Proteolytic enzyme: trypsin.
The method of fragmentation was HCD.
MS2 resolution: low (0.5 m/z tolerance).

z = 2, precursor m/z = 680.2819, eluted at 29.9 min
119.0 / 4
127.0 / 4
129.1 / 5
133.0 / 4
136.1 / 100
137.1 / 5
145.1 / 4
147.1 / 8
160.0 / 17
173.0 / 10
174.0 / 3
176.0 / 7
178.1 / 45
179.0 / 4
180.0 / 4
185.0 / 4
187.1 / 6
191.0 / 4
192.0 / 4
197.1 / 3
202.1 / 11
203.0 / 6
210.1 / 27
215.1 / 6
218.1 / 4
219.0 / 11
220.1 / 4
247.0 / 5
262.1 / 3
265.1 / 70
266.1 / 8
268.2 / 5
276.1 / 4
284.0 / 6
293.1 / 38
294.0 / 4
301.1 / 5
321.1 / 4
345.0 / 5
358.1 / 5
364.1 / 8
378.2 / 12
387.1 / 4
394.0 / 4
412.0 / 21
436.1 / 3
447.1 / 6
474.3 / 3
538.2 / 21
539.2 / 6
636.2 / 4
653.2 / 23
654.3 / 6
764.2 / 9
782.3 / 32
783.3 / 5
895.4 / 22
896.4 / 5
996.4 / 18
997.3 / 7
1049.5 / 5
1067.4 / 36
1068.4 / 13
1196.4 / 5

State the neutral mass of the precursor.
First m/z − 1.00728, then × 2: 1358.549 Da.

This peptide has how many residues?
Peptide length = 11 residues.

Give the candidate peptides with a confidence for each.
YEATLEDC[Carbamidomethyl]C[Carbamidomethyl]AK
Match confidence: 99%

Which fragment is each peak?
129.1 (y1-H2O+) | 147.1 (y1+) | 218.1 (y2+) | 265.1 (a2+) | 276.1 (b2-NH3+) | 293.1 (b2+) | 364.1 (b3+) | 378.2 (y3+) | 447.1 (b4-H2O+) | 538.2 (y4+) | 539.2 (y4+ iso1) | 636.2 (y5-NH3+) | 653.2 (y5+) | 654.3 (y5+ iso1) | 764.2 (y6-H2O+) | 782.3 (y6+) | 783.3 (y6+ iso1) | 895.4 (y7+) | 896.4 (y7+ iso1) | 996.4 (y8+) | 997.3 (y8+ iso1) | 1049.5 (y9-H2O+) | 1067.4 (y9+) | 1068.4 (y9+ iso1) | 1196.4 (y10+)

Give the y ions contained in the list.
y1, y2, y3, y4, y5, y6, y7, y8, y9 and y10.

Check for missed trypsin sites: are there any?
No site was missed.

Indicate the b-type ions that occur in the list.
b2 and b3.

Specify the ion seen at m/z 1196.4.
You are looking at y10+ at m/z 1196.4, which corresponds to the last 10 residues (EATLEDCCAK), charge 1+.